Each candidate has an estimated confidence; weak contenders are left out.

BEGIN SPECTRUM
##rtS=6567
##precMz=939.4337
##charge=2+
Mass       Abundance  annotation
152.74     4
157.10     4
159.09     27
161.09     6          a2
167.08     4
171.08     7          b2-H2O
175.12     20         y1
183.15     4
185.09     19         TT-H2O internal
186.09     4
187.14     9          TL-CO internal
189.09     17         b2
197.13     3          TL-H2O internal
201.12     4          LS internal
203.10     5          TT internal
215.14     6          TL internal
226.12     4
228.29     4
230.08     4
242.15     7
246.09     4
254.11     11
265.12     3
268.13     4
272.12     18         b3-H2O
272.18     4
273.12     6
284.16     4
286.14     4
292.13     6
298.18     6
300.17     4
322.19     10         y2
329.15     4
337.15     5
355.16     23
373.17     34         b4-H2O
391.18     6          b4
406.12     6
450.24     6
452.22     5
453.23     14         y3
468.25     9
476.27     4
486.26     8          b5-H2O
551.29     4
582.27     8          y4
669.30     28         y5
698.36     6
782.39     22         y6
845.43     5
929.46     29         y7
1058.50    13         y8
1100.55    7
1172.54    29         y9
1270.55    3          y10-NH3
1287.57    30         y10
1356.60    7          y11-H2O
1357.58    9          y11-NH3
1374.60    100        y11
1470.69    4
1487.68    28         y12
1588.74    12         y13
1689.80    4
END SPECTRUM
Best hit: STTTLSDNEFLSEMFR (firm)
Modified residues: none | Elemental formula: C80H124N20O30S | Precursor mass error: +0.8 ppm | Intensity explained: 70% | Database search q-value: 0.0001 | Order not shown by the fragments: S1-T2

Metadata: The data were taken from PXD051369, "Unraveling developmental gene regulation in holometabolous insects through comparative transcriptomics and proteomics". Source organism: Bombyx mori. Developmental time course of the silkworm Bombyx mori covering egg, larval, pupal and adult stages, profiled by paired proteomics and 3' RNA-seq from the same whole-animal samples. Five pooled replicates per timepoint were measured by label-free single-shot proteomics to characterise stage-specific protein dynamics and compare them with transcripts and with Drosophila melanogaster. Conditions of this sample: material: whole animal; time: egg, freshly laid (white); stage: egg. Digestion protease: trypsin. Which instrument and fragmentation? Orbitrap Exploris 480 and HCD.